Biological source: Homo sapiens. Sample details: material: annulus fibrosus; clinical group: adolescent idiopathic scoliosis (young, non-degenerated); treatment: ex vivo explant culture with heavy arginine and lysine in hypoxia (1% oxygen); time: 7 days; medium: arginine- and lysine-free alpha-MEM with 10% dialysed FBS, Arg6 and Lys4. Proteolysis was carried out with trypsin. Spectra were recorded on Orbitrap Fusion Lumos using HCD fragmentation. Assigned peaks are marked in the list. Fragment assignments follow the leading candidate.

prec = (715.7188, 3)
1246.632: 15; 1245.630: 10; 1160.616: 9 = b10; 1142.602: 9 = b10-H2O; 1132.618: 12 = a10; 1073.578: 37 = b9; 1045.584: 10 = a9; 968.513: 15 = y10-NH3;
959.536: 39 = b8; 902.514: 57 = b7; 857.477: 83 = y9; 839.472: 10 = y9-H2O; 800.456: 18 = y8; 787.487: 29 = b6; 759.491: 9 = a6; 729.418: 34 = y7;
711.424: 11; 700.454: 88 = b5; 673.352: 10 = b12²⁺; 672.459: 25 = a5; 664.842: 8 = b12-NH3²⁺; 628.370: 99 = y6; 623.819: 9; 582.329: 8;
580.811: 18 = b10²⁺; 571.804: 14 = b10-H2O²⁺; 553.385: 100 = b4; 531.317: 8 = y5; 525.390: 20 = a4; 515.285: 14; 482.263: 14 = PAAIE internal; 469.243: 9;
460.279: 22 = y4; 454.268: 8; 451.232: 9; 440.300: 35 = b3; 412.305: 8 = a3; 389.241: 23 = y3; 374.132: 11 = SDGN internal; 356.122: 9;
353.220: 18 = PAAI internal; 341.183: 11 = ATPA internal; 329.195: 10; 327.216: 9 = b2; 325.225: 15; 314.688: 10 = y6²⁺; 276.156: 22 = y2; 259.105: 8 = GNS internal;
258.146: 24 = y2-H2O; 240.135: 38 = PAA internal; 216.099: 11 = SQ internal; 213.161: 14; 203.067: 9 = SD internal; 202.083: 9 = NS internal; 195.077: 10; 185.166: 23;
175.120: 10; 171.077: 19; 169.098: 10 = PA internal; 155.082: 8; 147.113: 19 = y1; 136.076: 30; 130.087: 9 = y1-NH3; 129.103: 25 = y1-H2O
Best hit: (cam)-RLLLFSDGNSQGATPAAIEK - 0.70
Precursor neutral mass: 2144.135 Da